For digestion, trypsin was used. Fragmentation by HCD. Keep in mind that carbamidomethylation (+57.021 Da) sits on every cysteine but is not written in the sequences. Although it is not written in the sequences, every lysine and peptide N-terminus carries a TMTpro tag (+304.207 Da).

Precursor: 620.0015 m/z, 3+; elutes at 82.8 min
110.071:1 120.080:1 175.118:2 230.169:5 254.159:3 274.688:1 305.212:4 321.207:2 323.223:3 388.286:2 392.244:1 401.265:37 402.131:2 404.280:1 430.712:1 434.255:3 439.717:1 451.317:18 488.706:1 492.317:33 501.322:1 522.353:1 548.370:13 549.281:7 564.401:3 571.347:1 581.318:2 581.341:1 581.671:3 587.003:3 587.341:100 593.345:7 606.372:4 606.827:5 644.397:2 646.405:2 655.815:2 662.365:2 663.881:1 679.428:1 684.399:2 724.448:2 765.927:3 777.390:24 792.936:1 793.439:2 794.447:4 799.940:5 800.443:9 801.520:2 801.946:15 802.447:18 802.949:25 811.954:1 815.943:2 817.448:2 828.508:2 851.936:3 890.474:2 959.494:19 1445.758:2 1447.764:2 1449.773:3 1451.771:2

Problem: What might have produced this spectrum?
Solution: EDLDLS[Phospho]PRPK
Chance of being right: 99%

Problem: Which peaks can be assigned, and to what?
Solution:
587.34 prec-H3PO4+++
401.27 y4++
492.32 y6-H3PO4++
777.39 b4
959.49 b6-H3PO4
451.32 y1
548.37 y2
549.28 b2
606.83 b8-H3PO4++
305.21 intact tag
606.37 y8-H3PO4++
434.26 b1
254.16 internal PR
890.47 b5
655.82 b8++
662.37 b3
801.52 y4
274.69 y2++
663.88 y9-H3PO4++

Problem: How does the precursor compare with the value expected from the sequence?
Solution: The deviation from the calculated m/z of 620.0038 is -3.6 ppm.

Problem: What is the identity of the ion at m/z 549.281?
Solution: The m/z 549.281 peak is b2, meaning the first 2 residues (ED), charge 1+.

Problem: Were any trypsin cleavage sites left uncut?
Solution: Zero.

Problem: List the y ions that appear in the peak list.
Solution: y1, y2 and y4.